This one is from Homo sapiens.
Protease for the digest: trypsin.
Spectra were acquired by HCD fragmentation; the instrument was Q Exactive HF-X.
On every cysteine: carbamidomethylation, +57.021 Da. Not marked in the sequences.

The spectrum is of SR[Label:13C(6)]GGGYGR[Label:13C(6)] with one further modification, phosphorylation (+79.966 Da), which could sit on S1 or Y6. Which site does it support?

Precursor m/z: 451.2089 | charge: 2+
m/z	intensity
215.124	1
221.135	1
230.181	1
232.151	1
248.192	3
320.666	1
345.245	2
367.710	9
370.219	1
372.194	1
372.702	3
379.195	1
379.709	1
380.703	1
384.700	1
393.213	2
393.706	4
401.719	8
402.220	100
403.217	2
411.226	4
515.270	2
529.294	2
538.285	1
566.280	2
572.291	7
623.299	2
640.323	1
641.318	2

The peptide is S[Phospho]R[Label:13C(6)]GGGYGR[Label:13C(6)], with the modification on S1. The site that agrees with y7 2+ at 367.710, y5 at 515.270 and y6 at 572.291 is S1 and not Y6.

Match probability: 99%
Annotated peaks: y2-NH3 (221.135), b2-H3PO4 (232.151), y7 2+ (367.710), precursor-H3PO4 2+ (402.220), b5-H3PO4 (403.217), y5 (515.270), b6-H3PO4 (566.280), y6 (572.291), b7-H3PO4 (623.299)